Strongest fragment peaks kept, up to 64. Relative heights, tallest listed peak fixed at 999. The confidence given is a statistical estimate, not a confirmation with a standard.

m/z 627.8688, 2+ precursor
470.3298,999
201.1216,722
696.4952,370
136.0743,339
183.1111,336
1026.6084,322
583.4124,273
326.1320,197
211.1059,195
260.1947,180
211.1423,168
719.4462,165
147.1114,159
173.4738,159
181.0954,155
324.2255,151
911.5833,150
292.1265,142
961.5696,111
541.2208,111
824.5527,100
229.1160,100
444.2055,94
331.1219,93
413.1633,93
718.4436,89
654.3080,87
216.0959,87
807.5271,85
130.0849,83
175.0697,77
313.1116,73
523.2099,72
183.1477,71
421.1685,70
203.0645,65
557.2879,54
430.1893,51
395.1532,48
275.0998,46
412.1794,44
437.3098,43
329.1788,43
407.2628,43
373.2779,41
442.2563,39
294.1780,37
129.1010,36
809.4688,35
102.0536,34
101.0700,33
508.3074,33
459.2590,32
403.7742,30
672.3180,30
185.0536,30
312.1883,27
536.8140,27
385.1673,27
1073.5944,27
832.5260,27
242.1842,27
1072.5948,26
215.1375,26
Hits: {"EVDSQLLPLIK": "99%"}
PTMs: none; Formula: C57H99N13O18; Calculated monoisotopic mass: 1253.7231 Da; Precursor mass error: -0.0 ppm; Matched intensity: 71%; Cleavages seen: 9 of 10; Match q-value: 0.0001
Peak identities:
101.07 → Q immonium
102.05 → a1
129.10 → y1-H2O
130.08 → y1-NH3
147.11 → y1
175.07 → DS-CO internal
183.15 → LP-CO internal
185.05 → DS-H2O internal
201.12 → a2
203.06 → DS internal
211.11 → b2-H2O
211.14 → LP internal
216.10 → SQ internal
229.12 → b2
242.18 → y2-H2O
260.19 → y2
313.11 → DSQ-H2O internal
324.23 → LLP internal
326.13 → b3-H2O
329.18 → SQL internal
331.12 → DSQ internal
373.28 → y3
413.16 → b4-H2O
430.19 → VDSQ internal
437.31 → LLPL internal
444.21 → DSQL internal
470.33 → y4
541.22 → b5-H2O
583.41 → y5
654.31 → b6-H2O
672.32 → b6
696.50 → y6
807.53 → y7-NH3
824.55 → y7
911.58 → y8
1026.61 → y9
Looks chimeric with: YQEIPLTFIK [z=2] - b2 292.13, y3 407.26, b3 421.17, y4 508.31, y6 718.44

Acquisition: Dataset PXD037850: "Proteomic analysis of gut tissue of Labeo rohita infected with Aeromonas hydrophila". Species: Labeo rohita. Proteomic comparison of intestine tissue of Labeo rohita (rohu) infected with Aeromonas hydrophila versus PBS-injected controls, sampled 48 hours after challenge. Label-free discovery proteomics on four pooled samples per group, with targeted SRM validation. Sample conditions: material: intestine tissue; treatment: vehicle (PBS injection); time: 48 hours post infection. The peptides result from digestion with trypsin. Tandem mass spectra were obtained on Orbitrap Fusion by means of HCD fragmentation.